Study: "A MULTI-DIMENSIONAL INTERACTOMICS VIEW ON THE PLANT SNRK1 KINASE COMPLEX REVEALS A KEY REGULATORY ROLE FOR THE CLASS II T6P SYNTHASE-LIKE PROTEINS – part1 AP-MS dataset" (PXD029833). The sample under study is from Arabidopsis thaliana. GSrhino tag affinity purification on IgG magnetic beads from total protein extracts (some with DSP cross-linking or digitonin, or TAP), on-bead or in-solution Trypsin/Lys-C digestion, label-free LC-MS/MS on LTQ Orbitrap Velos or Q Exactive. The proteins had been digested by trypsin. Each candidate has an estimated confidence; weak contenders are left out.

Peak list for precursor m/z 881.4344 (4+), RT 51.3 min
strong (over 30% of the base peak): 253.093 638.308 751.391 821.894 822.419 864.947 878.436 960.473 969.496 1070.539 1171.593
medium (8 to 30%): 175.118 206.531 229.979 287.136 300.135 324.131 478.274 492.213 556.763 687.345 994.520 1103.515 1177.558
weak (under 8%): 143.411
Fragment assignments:
- y1+, 175.12
- b2+, 253.09
- internal TGQ, 287.14
- b3+, 324.13
- y4+, 478.27
- b5-H2O+, 492.21
- y5+, 638.31
- y6+, 751.39
- b16++, 821.89
- y7+, 822.42
- b17++, 878.44
- b9-H2O+, 960.47
- y8+, 969.50
- y9+, 1070.54
- y10+, 1171.59
Best match: DHASVQLNIGHLDANGLYTGQFTTFALC[+57.0215]GFVR - fairly confident, 90%
Formula: C157H236N44O47S
Error: -1.9 ppm
Backbone bonds with an ion: 12 of 31
Neutral mass: 3521.708 Da
Residues the ladder does not order: D1-H2, S4-G16, Y18-F22, G29-V31